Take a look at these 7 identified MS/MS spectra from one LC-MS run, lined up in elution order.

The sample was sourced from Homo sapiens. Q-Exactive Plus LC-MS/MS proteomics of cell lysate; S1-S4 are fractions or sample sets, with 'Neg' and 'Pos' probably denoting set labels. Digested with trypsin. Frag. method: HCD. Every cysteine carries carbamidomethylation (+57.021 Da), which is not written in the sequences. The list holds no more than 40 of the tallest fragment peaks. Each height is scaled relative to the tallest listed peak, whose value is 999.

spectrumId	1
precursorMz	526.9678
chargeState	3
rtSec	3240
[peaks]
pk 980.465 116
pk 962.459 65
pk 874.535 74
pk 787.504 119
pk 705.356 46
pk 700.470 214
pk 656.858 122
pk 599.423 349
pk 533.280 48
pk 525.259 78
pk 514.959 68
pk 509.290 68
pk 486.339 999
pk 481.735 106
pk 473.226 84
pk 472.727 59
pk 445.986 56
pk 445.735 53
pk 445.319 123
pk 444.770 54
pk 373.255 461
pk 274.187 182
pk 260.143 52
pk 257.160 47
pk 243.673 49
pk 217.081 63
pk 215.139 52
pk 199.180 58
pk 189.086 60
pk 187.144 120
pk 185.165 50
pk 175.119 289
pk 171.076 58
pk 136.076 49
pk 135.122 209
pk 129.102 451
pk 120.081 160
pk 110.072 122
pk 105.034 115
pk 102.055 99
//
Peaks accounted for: 102.06 E immonium, 171.08 internal TS-H2O, 175.12 y_1, 187.14 internal TI-CO, 189.09 internal TS, 215.14 internal TI, 217.08 internal SE, 243.67 y_4^2+, 257.16 y_2-NH3, 260.14 b_2, 274.19 y_2, 373.26 y_3, 481.74 b_9-H2O^2+, 486.34 y_4, 599.42 y_5, 700.47 y_6, 705.36 b_6, 787.50 y_7, 874.54 y_8, 962.46 b_9-H2O, 980.47 b_9
Proposed sequence: KMKTSESSTILVVR, confident, 99%
Molecular formula: C67H123N19O22S

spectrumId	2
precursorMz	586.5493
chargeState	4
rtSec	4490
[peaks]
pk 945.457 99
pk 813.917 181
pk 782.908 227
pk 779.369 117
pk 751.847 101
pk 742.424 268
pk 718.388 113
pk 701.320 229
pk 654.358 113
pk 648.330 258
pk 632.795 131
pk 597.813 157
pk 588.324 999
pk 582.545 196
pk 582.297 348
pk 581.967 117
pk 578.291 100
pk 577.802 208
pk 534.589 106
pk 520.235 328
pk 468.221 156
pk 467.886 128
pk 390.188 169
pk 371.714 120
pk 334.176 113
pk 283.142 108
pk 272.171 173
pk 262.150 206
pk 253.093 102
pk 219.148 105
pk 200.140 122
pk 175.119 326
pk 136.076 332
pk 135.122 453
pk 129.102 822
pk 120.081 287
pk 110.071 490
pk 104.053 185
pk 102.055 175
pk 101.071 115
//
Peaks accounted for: 101.07 Q immonium, 102.06 E immonium, 104.05 M immonium, 110.07 H immonium, 175.12 y_1, 253.09 internal HD, 262.15 y_2, 371.71 b_7^2+, 390.19 y_6^2+, 467.89 y_11^3+, 468.22 y_11^3+ 13C, 520.24 y_4, 534.59 y_13^3+, 582.30 p-NH3^4+, 582.55 p-NH3^4+ 13C, 597.81 b_11^2+, 632.80 y_10^2+, 648.33 y_5, 654.36 b_12^2+, 701.32 y_11^2+, 718.39 b_13^2+, 742.42 b_7, 751.85 y_12^2+, 779.37 y_6, 782.91 b_14^2+
Proposed sequence: KLRGTADVTHDLQEMKEESR, confident, 99%
Molecular formula: C96H163N31O35S
Protein match: Solute carrier family 2, facilitated glucose transporter member 1 (SLC2A1, P11166)
Position in protein: 230-249

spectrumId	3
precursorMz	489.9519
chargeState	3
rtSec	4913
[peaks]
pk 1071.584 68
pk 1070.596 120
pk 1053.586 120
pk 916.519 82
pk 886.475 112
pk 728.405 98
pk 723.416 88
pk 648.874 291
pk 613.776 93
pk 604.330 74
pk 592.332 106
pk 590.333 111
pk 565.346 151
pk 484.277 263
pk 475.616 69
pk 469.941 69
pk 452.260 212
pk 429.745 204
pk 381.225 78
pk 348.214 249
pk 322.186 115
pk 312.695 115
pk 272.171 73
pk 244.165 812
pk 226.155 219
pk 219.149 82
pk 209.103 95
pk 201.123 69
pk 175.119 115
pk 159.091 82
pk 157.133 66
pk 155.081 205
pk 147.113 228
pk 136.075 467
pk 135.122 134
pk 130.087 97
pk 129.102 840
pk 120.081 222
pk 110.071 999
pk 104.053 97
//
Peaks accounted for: 110.07 H immonium, 129.10 y_1-H2O, 130.09 y_1-NH3, 136.08 Y immonium, 147.11 y_1, 209.10 internal AH, 226.16 y_2-H2O, 244.17 y_2, 322.19 internal IAH, 381.23 y_3, 452.26 y_4, 484.28 p-NH3^3+, 565.35 y_5, 592.33 y_10^2+, 604.33 b_10-NH3^2+, 648.87 y_11^2+, 723.42 b_6-NH3, 728.41 y_6, 886.48 b_7-NH3, 1070.60 b_9-NH3
Proposed sequence: [Carbamyl]-KLDRLAYIAHPK, confident, 99%
Molecular formula: C67H110N20O17
Protein match: Large ribosomal subunit protein eL29 (RPL29, P47914)
Position in protein: 92-103

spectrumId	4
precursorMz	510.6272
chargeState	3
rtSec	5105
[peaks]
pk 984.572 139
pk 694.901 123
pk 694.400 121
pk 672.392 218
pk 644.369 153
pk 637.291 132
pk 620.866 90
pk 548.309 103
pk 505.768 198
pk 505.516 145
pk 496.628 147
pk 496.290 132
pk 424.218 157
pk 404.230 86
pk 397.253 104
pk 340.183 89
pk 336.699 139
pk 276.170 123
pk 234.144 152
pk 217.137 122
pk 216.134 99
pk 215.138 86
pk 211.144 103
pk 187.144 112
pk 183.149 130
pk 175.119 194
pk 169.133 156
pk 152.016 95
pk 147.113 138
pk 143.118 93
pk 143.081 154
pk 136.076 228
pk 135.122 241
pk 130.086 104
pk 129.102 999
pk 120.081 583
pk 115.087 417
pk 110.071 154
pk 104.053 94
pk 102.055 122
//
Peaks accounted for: 102.06 E immonium, 115.09 a_1, 120.08 F immonium, 129.10 y_1-H2O, 130.09 y_1-NH3, 143.08 b_1, 147.11 y_1, 215.14 y_4-NH3^2+, 216.13 y_2-H2O, 234.14 y_2, 336.70 y_6^2+, 404.23 internal FKQ, 548.31 y_10-NH3^2+, 620.87 y_11^2+, 672.39 y_6, 694.40 y_12^2+, 694.90 y_12^2+ 13C, 984.57 y_9
Proposed sequence: [Carbamyl]-VFKQPSKPEIVSK, confident, 99%
Molecular formula: C70H116N18O20
Protein match: CD166 antigen (ALCAM, Q13740)
Position in protein: 130-142

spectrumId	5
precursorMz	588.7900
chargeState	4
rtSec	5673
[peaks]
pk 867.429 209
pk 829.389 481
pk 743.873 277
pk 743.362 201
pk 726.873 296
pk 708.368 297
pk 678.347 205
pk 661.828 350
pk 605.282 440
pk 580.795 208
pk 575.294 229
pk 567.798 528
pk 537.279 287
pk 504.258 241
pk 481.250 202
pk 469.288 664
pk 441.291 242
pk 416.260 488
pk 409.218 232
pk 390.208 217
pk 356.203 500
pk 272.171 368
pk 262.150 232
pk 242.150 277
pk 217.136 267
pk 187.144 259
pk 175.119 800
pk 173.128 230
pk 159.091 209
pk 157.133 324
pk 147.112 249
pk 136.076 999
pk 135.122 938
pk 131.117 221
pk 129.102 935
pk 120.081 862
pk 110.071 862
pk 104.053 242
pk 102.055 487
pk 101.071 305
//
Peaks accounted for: 101.07 Q immonium, 102.06 E immonium, 110.07 H immonium, 120.08 F immonium, 136.08 Y immonium, 175.12 y_1, 242.15 internal QI, 356.20 b_3, 390.21 y_4, 441.29 a_4, 469.29 b_4, 605.28 y_10^2+, 661.83 y_11^2+, 678.35 b_6-NH3, 743.36 y_12^2+, 829.39 y_14^2+, 867.43 b_8
Proposed sequence: RAQIPEGDYLSYREFHSAGR, fairly confident, 90%
Molecular formula: C103H154N32O32
Protein match: Erbin (ERBIN, Q96RT1)
Position in protein: 1096-1115

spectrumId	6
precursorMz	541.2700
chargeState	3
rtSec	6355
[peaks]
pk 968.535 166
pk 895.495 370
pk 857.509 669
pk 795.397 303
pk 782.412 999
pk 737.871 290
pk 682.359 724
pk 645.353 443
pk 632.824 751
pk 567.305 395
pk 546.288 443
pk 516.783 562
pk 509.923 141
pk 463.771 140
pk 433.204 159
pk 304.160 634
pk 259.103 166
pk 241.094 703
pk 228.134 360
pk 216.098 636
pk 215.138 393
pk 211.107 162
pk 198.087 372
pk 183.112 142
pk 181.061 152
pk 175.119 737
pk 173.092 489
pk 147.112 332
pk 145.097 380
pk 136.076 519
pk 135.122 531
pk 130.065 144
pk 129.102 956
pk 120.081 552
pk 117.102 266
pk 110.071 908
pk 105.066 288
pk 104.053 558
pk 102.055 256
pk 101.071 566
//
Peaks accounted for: 101.07 Q immonium, 102.06 E immonium, 104.05 M immonium, 110.07 H immonium, 175.12 y_1, 228.13 internal QV, 241.09 b_2-H2O, 259.10 b_2, 304.16 y_2, 433.20 y_3, 516.78 y_8^2+, 546.29 y_4, 567.31 y_9^2+, 632.82 y_10^2+, 645.35 y_5, 682.36 y_11^2+, 737.87 y_12-NH3^2+, 782.41 y_6, 895.50 y_7
Proposed sequence: [Carbamyl]-SQVMTHLHVIEER, fairly confident, 90%
Molecular formula: C68H112N22O22S
Protein match: Amyloid beta precursor like protein 2 (APLP2, Q06481)
Position in protein: 527-539

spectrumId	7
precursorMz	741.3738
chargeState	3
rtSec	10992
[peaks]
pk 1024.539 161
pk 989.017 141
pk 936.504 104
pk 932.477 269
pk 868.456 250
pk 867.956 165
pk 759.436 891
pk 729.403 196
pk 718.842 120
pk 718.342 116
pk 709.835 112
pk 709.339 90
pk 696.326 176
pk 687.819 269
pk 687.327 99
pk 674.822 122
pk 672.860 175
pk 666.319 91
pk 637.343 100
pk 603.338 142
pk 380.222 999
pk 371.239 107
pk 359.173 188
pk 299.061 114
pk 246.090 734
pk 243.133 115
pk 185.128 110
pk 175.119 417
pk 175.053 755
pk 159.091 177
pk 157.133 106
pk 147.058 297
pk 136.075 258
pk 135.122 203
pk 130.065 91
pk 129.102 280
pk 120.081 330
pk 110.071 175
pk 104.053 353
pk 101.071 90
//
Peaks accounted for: 101.07 Q immonium, 104.05 M immonium, 110.07 H immonium, 136.08 Y immonium, 147.06 a_1, 157.13 internal AL-CO, 175.05 b_1, 175.12 y_1, 185.13 internal AL, 243.13 internal LE, 246.09 b_2, 359.17 b_3, 380.22 y_6^2+, 637.34 y_11^2+, 672.86 y_12^2+, 729.40 y_13^2+, 759.44 y_6, 867.96 y_15^2+, 868.46 y_15^2+ 13C, 932.48 y_16^2+, 989.02 y_17^2+, 1024.54 y_18^2+
Proposed sequence: [Carbamyl]-MALENYLAALQSDPPRPHR, confident, 99%
Molecular formula: C96H152N30O29S
Protein match: Amyloid beta precursor like protein 2 (APLP2, Q06481)
Position in protein: 470-488